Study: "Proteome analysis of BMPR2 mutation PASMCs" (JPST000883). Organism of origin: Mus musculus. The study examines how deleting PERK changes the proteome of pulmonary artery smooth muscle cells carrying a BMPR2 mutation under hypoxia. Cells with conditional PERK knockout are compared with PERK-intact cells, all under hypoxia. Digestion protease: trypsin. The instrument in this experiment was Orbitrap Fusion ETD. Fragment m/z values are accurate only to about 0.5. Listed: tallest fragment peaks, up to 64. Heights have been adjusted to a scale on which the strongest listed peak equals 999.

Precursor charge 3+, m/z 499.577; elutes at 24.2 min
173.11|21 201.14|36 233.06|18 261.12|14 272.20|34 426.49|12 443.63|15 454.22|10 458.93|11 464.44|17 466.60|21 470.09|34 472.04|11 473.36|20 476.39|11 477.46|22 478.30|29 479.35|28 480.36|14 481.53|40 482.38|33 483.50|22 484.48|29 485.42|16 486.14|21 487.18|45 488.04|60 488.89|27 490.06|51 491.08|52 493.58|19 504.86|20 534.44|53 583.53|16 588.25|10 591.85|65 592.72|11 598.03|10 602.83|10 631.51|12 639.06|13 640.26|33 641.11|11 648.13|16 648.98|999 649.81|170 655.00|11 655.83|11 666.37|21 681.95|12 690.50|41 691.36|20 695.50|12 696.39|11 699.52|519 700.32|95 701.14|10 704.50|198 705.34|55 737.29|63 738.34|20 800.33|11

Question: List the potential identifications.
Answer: VTNDNTFC[+57.0215]RLEK, probability 99%

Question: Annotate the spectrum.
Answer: 477.46 -> y7++, 534.44 -> y8++, 591.85 -> y9++, 648.98 -> y10++, 699.52 -> y11++, 201.14 -> b2, 173.11 -> a2

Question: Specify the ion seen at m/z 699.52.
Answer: What appears at m/z 699.52 is y11++, namely the last 11 residues (TNDNTFCRLEK), charge 2+.

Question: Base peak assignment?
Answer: m/z 648.98 is identified as y10++, representing the last 10 residues (NDNTFCRLEK), charge 2+.